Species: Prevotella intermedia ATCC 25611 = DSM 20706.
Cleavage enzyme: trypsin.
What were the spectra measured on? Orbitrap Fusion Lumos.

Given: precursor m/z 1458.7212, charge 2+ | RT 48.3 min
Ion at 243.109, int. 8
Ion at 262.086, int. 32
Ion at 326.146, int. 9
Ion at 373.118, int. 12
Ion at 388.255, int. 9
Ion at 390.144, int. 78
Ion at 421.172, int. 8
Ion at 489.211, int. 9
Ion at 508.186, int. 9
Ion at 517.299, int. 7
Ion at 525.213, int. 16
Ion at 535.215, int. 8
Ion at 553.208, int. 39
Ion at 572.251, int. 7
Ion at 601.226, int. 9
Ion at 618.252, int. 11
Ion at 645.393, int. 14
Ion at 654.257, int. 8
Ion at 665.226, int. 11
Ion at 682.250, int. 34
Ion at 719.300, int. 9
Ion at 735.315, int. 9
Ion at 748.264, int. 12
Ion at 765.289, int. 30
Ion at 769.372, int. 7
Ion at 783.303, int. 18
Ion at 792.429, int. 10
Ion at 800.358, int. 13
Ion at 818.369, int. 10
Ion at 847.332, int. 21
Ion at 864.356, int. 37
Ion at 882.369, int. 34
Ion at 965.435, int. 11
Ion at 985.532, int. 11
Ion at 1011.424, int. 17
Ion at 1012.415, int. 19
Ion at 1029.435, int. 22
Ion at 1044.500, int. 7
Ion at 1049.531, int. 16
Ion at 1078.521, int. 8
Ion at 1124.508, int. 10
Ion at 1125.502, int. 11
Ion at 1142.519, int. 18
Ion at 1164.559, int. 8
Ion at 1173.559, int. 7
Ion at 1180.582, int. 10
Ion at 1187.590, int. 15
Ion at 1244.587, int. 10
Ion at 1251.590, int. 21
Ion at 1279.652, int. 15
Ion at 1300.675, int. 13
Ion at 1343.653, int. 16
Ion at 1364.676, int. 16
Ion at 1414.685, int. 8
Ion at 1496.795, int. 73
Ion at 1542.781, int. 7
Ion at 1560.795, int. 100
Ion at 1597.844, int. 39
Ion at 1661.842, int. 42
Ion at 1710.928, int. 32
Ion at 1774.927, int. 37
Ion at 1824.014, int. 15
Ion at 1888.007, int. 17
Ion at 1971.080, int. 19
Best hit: M[Oxidation]NQYETVFILTPVLSDEQM[Oxidation]KEAVAK, secure, 99%
Mods: oxidation on M1 and oxidation on M19
Molecular formula: C128H206N30O43S2
Calculated mass: 2915.4296 Da
Error: -0.6 ppm
Residues whose order the peaks leave open: M1-N2, P12-V13, E17-Q18, A22-K25
Fragment matches: 388.255: y(4), 517.299: y(5), 645.393: y(6), 792.429: y(7), 1049.531: y(9), 1164.559: y(10), 1251.590: y(11), 1364.676: y(12), 1560.795: y(14), 1661.842: y(15), 1774.927: y(16), 1888.007: y(17), 262.086: b(2), 390.144: b(3), 553.208: b(4), 682.250: b(5), 783.303: b(6), 882.369: b(7), 1029.435: b(8), 1142.519: b(9), 985.532: y(9)-CH4SO, 1187.590: y(11)-CH4SO, 1300.675: y(12)-CH4SO, 1496.795: y(14)-CH4SO, 1542.781: y(14)-H2O, 1597.844: y(15)-CH4SO, 1710.928: y(16)-CH4SO, 1824.014: y(17)-CH4SO, 1971.080: y(18)-CH4SO, 326.146: b(3)-CH4SO, 373.118: b(3)-NH3, 489.211: b(4)-CH4SO, 618.252: b(5)-CH4SO, 665.226: b(5)-NH3, 719.300: b(6)-CH4SO, 765.289: b(6)-H2O, 818.369: b(7)-CH4SO, 864.356: b(7)-H2O, 965.435: b(8)-CH4SO, 1011.424: b(8)-H2O, 1012.415: b(8)-NH3, 1078.521: b(9)-CH4SO, 1124.508: b(9)-H2O, 1125.502: b(9)-NH3, 525.213: a(4), 654.257: a(5), 243.109: int. NQ, 421.172: int. QYE, 535.215: int. NQYE